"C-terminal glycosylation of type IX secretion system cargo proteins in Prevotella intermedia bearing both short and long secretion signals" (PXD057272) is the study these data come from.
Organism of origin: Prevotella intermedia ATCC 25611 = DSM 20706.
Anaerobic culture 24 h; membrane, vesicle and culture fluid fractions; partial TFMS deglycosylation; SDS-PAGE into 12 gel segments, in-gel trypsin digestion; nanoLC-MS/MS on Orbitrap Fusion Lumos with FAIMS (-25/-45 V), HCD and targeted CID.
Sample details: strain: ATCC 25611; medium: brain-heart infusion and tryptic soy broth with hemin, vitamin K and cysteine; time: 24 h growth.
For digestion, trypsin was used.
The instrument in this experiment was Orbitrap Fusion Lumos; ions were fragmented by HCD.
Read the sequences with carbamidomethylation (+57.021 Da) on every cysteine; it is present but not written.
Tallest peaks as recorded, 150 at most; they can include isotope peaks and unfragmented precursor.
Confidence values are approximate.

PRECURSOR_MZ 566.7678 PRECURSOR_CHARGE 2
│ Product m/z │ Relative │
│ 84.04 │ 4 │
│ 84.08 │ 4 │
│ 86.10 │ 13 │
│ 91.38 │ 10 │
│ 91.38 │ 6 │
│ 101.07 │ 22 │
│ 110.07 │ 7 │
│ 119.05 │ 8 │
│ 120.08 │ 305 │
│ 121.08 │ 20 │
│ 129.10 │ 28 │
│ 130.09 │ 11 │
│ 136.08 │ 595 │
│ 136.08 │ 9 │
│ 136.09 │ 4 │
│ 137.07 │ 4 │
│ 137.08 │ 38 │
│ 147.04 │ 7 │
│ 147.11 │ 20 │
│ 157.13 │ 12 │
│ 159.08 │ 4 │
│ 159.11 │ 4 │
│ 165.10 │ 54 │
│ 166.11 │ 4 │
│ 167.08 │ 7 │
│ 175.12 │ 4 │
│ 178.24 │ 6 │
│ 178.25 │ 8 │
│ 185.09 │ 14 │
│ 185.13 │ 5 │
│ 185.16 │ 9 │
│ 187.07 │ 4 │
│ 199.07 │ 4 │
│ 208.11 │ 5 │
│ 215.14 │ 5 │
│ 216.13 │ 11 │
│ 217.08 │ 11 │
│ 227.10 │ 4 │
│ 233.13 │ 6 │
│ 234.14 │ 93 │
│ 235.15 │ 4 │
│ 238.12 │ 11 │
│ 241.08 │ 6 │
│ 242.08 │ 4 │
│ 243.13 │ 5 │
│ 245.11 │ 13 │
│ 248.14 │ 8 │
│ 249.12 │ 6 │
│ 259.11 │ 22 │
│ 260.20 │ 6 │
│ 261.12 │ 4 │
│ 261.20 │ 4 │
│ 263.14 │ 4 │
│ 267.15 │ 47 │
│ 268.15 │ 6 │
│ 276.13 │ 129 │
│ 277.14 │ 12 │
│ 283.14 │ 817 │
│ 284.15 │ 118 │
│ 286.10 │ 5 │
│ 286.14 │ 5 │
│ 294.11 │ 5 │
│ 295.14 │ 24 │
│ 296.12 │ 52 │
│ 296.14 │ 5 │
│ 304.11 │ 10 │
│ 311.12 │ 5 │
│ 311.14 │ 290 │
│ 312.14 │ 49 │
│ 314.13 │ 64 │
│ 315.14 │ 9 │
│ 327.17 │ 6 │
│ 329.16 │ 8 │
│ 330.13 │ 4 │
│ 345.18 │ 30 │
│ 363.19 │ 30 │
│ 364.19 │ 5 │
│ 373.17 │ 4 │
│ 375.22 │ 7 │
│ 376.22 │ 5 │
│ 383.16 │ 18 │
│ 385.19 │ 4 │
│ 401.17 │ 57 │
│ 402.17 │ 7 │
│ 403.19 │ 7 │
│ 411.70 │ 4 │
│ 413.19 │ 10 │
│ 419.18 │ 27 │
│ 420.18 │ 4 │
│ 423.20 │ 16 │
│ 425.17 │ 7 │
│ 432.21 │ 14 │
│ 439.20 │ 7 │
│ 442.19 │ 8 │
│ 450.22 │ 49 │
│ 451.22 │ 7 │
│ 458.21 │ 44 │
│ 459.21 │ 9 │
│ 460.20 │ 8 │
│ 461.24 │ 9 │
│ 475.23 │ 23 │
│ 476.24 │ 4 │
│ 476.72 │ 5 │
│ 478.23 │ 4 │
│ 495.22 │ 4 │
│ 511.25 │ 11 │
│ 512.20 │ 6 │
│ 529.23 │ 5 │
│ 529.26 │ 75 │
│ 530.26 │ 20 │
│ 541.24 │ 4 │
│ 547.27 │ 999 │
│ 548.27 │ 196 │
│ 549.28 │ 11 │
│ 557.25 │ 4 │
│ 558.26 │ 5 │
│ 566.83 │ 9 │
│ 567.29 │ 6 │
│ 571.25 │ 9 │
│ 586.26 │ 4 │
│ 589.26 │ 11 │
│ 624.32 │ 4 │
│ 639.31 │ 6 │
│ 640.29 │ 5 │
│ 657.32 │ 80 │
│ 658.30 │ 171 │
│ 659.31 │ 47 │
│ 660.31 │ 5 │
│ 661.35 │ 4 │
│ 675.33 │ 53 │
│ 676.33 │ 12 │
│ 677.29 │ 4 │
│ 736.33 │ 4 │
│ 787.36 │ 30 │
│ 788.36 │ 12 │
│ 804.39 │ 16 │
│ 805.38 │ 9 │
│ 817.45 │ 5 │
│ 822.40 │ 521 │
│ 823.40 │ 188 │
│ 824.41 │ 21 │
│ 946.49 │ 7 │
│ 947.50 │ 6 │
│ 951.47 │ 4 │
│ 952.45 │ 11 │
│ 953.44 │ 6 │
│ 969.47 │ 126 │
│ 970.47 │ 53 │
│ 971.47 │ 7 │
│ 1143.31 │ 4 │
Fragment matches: y1 = 147.11 | y2 = 234.14 | y3 = 363.19 | y4 = 450.22 | y5 = 547.27 | y6 = 675.33 | y7 = 822.40 | y7++ = 411.70 | y8 = 969.47 | b2 = 311.14 | b3 = 458.21 | b4 = 586.26 | y1-H2O = 129.10 | y1-NH3 = 130.09 | y2-H2O = 216.13 | y3-H2O = 345.18 | y4-H2O = 432.21 | y5-H2O = 529.26 | y6-H2O = 657.32 | y6-NH3 = 658.30 | y6-H2O++ = 329.16 | y7-H2O = 804.39 | y7-NH3 = 805.38 | y7-NH3++ = 403.19 | y8-NH3 = 952.45 | y8-NH3++ = 476.72 | a2 = 283.14 | precursor-NH3++ = 558.26 | int PS-H2O = 167.08 | int PS = 185.09 | int SE-H2O = 199.07 | int SE = 217.08 | int FQ-CO = 248.14 | int FF-CO = 267.15 | int FQ = 276.13 | int SES-H2O = 286.10 | int FF = 295.14 | int PSE-H2O = 296.12 | int SES = 304.11 | int PSE = 314.13 | int PSES = 401.17 | int FFQ = 423.20 | int QPSE = 442.19 | immonium E-H2O = 84.04 | immonium K-NH3 = 84.08 | immonium Q = 101.07 | immonium F = 120.08 | immonium Y = 136.08 | immonium F iso1 = 121.08 | y2 iso1 = 235.15 | int FF-CO iso1 = 268.15 | int FQ iso1 = 277.14 | a2 iso1 = 284.15 | b2 iso1 = 312.14 | int PSE iso1 = 315.14 | y3 iso1 = 364.19 | int PSES iso1 = 402.17 | y4 iso1 = 451.22 | b3 iso1 = 459.21 | y5-H2O iso1 = 530.26 | y5 iso1 = 548.27 | y5 iso2 = 549.28 | y6-NH3 iso1 = 659.31 | y6-NH3 iso2 = 660.31 | y6 iso1 = 676.33 | y7 iso1 = 823.40 | y7 iso2 = 824.41 | y8 iso1 = 970.47 | y8 iso2 = 971.47
Matches:
* YFFQPSESK, 0.99
Modified residues: none
Formula: C54H73N11O16
Calculated monoisotopic mass: 1131.5237 Da
Bonds covered: 8 of 8
Order not shown by the fragments: none